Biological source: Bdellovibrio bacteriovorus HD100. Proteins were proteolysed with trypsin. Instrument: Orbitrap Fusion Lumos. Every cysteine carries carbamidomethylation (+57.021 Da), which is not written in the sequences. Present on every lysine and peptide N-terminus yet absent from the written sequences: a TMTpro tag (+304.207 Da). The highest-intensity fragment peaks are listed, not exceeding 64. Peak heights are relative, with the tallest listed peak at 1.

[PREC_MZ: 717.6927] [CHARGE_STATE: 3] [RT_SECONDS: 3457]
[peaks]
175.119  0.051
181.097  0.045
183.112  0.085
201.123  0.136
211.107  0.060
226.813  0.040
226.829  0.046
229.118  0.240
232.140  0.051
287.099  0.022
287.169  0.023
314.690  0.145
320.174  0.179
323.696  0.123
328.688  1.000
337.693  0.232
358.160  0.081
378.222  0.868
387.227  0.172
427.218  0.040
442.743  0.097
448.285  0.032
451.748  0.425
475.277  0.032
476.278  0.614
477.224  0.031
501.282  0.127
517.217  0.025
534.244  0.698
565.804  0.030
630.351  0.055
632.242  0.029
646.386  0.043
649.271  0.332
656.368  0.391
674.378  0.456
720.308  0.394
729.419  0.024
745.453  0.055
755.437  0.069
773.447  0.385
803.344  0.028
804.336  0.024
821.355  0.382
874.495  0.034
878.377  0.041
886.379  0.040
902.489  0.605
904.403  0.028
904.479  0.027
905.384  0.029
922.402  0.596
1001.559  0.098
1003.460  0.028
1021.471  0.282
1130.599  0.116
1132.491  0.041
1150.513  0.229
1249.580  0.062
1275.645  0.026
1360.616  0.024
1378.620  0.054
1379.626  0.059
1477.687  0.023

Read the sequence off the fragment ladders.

Converting the precursor at m/z 717.6927 (3+) to neutral mass gives 2150.056 Da.

Reading the y ions from the C-terminus, with water plus a proton (19.018) as the start:
y1 175.119: +156.101 = R
y2 232.140: +57.021 = G
y4 477.224: +245.084 = possibly M + N
y5 534.244: +57.020 = G
y6 649.271: +115.027 = D
y7 720.308: +71.037 = A
y8 821.355: +101.047 = T
y9 922.402: +101.047 = T
y10 1021.471: +99.069 = V
y11 1150.513: +129.042 = E
y12 1249.580: +99.067 = V
y13 1378.620: +129.040 = E
y14 1477.687: +99.067 = V
Gap from the last y ion to MH+: 673.38 = a stretch of undetermined residues

For the b series, read from the N-terminus and start from a proton (1.007):
b2 476.278: +475.271 = possibly G + N, after taking off the terminal +304.21
b4 674.378: +198.100 = possibly P + T
b5 773.447: +99.069 = V
b6 902.489: +129.042 = E
b7 1001.559: +99.070 = V
b8 1130.599: +129.040 = E

Putting the steps together: [475.271][198.100]VEVEVTTADG[245.084]GR. This is not a full sequence.

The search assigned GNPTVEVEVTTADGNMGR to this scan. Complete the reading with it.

- (+304.21)-GN: calculated 475.272, observed 475.271
- PT: calculated 198.100, observed 198.100
- NM: calculated 245.083, observed 245.084
The peptide's calculated mass is 2150.060 Da.

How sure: 99%
Assigned peaks: y1 at 175.119, int TV-H2O at 183.112, int TV at 201.123, int VE-H2O at 211.107, int VE at 229.118, y2 at 232.140, int DGN at 287.099, int EVE at 358.160, int PTVE at 427.218, a2 at 448.285, b2 at 476.278, y4 at 477.224, y5-NH3 at 517.217, y5 at 534.244, y6-NH3 at 632.242, a4 at 646.386, y6 at 649.271, b4-H2O at 656.368, b4 at 674.378, y7 at 720.308, a5 at 745.453, b5-H2O at 755.437, b5 at 773.447, y8-H2O at 803.344, y8-NH3 at 804.336, y8 at 821.355, a6 at 874.495, b6 at 902.489, y9-NH3 at 905.384, y9 at 922.402, b7 at 1001.559, y10-H2O at 1003.460, y10 at 1021.471, b8 at 1130.599, y11 at 1150.513, y12 at 1249.580, y13-H2O at 1360.616, y13 at 1378.620, y13 13C at 1379.626, y14 at 1477.687